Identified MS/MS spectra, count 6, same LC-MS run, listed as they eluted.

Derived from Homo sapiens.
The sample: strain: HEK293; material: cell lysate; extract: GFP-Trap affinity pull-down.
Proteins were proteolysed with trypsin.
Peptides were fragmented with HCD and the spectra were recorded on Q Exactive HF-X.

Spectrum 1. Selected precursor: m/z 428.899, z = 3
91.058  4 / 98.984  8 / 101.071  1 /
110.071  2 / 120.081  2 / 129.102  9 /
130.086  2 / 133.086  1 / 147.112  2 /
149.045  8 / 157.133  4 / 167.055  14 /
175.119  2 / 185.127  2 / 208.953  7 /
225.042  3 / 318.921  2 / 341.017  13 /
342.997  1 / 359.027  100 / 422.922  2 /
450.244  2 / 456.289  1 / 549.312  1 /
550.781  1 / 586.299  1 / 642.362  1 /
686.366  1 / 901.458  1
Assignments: 175.119 is y_1, 450.244 is y_4, 549.312 is y_5, 686.366 is y_6, 901.458 is y_8, 550.781 is y_10²⁺, 586.299 is y_11²⁺, 185.127 is b_2, 157.133 is a_2, 101.071 is imm Q, 110.071 is imm H, 120.081 is imm F
Likeliest peptide: LAAQSQHVGFAR - 90%

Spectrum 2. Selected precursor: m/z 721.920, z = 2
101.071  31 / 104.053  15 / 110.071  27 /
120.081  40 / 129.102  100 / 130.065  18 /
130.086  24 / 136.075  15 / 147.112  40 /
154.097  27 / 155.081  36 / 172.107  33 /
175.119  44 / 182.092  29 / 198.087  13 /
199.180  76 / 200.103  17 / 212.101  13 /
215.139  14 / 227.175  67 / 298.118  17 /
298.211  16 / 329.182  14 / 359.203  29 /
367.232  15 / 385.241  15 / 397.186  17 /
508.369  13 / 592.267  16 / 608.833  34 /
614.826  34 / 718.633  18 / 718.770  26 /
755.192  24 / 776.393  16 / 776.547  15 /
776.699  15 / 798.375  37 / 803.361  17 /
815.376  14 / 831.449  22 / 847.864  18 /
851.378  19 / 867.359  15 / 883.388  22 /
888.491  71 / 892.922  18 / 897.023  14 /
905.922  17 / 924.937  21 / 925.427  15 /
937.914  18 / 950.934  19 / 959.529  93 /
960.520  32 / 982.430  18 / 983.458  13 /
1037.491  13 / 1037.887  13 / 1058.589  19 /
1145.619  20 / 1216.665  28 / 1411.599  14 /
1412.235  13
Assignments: 147.112 is y_1, 888.491 is y_8, 959.529 is y_9, 1058.589 is y_10, 1145.619 is y_11, 1216.665 is y_12, 608.833 is y_12²⁺, 227.175 is b_2, 298.211 is b_3, 385.241 is b_4, 129.102 is y_1-H2O, 130.086 is y_1-NH3, 367.232 is b_4-H2O, 199.180 is a_2, 329.182 is internal ASVA
Likeliest peptide: LIASVAGSVERVNK - 90%

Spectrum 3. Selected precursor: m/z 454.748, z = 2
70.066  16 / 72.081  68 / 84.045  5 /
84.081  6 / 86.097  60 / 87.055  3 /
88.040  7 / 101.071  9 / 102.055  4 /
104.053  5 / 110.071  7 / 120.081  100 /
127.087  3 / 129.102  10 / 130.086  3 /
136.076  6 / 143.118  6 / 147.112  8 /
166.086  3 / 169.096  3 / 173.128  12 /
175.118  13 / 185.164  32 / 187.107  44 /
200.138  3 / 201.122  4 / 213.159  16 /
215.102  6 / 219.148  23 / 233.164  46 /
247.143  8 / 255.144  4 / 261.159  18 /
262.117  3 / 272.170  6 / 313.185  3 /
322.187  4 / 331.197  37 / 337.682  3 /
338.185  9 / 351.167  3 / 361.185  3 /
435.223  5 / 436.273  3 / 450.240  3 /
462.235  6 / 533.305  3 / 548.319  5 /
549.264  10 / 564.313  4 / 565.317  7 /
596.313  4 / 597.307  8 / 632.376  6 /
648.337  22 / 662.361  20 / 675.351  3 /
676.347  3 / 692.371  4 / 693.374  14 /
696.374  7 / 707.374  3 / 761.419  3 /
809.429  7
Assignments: 147.112 is y_1, 331.197 is y_3, 462.235 is y_4, 549.264 is y_5, 648.337 is y_6, 761.419 is y_7, 261.159 is b_2, 675.351 is b_6, 129.102 is y_1-H2O, 130.086 is y_1-NH3, 313.185 is y_3-H2O, 233.164 is a_2, 169.096 is internal VS-H2O, 185.164 is internal LV-CO, 187.107 is internal VS, 213.159 is internal LV, 70.066 is imm P, 72.081 is imm V, 84.081 is imm K-NH3, 86.097 is imm L/I, 104.053 is imm M, 120.081 is imm F
Likeliest peptide: FLVSMPSK - 99%

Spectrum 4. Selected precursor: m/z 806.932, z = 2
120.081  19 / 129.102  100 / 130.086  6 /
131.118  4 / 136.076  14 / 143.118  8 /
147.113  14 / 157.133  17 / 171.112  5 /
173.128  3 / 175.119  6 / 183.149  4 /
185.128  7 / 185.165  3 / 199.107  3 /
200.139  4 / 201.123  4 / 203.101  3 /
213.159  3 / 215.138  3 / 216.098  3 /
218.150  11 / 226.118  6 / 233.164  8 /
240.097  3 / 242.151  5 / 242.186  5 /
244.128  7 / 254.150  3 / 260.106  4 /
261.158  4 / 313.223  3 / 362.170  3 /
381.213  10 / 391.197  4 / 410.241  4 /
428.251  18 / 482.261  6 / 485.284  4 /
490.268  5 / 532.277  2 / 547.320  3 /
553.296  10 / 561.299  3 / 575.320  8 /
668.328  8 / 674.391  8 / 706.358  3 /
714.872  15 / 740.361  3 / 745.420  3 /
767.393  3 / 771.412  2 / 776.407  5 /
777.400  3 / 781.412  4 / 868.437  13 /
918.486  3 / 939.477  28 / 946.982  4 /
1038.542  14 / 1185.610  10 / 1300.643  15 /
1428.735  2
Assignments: 147.113 is y_1, 218.150 is y_2, 381.213 is y_3, 482.261 is y_4, 553.296 is y_5, 668.328 is y_6, 781.412 is y_7, 868.437 is y_8, 939.477 is y_9, 1038.542 is y_10, 1185.610 is y_11, 1300.643 is y_12, 1428.735 is y_13, 714.872 is y_13²⁺, 771.412 is y_14²⁺, 185.128 is b_2, 313.223 is b_3, 428.251 is b_4, 575.320 is b_5, 674.391 is b_6, 745.420 is b_7, 129.102 is y_1-H2O, 130.086 is y_1-NH3, 200.139 is y_2-H2O, 201.123 is y_2-NH3, 706.358 is y_13-NH3²⁺, 410.241 is b_4-H2O, 157.133 is a_2, 547.320 is a_5, 143.118 is internal VA-CO, 171.112 is internal VA, 242.186 is internal LK, 244.128 is internal KD, 362.170 is internal DFV, 391.197 is internal KDF, 490.268 is internal KDFV, 120.081 is imm F, 136.076 is imm Y
Likeliest peptide: ALKDFVASIDATYAK - 99%

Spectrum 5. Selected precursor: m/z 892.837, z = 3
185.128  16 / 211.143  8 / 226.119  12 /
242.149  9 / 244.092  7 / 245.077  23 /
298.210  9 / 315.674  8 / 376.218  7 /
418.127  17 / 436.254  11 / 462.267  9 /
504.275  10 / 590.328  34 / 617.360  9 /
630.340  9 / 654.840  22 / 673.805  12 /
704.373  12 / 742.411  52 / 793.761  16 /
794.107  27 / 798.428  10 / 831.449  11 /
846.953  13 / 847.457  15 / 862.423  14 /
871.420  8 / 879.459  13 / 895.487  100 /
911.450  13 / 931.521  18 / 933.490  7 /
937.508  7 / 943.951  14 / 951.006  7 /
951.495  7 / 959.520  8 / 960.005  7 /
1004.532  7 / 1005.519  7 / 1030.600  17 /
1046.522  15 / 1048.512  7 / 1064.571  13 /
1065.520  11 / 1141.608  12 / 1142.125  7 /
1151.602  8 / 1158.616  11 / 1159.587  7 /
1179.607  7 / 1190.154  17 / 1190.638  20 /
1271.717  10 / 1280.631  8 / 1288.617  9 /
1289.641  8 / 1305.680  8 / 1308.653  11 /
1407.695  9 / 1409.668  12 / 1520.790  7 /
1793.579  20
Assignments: 630.340 is y_6, 315.674 is y_6²⁺, 798.428 is y_15²⁺, 846.953 is y_16²⁺, 895.487 is y_17²⁺, 959.520 is y_18²⁺, 1064.571 is y_20²⁺, 1141.608 is y_22²⁺, 1190.154 is y_23²⁺, 793.761 is y_23³⁺, 185.128 is b_2, 298.210 is b_3, 951.006 is y_18-NH3²⁺, 436.254 is internal PPLQ, 462.267 is internal PGPPL, 590.328 is internal PGPPLQ, 847.457 is y_16²⁺ M+1
Likeliest peptide: ALLPGPPLQPPPPAPVLLYDQGGGRR - 90%

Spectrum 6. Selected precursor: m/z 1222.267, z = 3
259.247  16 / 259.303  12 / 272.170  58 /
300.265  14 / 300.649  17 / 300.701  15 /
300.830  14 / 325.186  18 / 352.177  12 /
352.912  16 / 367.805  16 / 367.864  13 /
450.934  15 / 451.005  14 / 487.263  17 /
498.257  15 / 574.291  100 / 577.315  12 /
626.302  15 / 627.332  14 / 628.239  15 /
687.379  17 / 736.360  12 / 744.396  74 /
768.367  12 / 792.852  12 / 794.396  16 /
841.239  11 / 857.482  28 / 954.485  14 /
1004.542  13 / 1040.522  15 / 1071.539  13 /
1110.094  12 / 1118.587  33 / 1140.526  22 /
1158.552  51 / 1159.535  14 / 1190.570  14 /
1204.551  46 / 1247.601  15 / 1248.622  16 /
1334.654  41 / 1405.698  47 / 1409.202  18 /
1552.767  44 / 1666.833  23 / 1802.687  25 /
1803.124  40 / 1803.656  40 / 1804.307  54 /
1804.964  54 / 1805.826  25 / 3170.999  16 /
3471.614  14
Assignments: 272.170 is y_2, 487.263 is y_4, 574.291 is y_5, 687.379 is y_6, 744.396 is y_7, 857.482 is y_8, 1004.542 is y_9, 1118.587 is y_10, 1334.654 is y_12, 1405.698 is y_13, 1552.767 is y_14, 498.257 is b_5, 768.367 is y_14-NH3²⁺, 325.186 is internal PLN
Likeliest peptide: EGTPLNNSNSSLLLM[Oxidation]NGPGSLFASENFLGISSQPR - 90%